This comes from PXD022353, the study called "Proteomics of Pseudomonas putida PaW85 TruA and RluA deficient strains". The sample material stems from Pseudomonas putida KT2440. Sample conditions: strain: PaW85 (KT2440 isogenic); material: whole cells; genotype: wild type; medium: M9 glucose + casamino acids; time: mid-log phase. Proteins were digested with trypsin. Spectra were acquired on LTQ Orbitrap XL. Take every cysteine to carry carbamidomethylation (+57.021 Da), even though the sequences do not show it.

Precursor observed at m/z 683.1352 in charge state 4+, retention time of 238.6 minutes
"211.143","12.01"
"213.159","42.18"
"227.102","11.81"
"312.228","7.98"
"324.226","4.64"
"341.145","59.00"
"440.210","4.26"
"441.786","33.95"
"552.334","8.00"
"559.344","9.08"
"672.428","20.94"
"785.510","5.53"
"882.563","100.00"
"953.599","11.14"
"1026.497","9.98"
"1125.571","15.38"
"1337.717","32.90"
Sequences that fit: {"VLVADNAAYAHVLPENVAPLIVELAK": "good, 90%"}
Modifications: none | Formula: C126H205N31O36 | Precursor mass error: -1.7 ppm | Intensity explained: 97% | Cleavages seen: 9 of 25 | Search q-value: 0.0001 | Protein's organism: Pseudomonas putida | Order taken from the database: V1-L2, A4-H11, V12-L13, P14-V17, V22-K26
Annotated peaks:
int LP	211.143
b2	213.159
int PE	227.102
b3	312.228
int PLI	324.226
int PEN	341.145
int PENV	440.210
y8++	441.786
int PLIVE	552.334
y5	559.344
y6	672.428
y7	785.510
y8	882.563
y9	953.599
b11	1125.571
b13	1337.717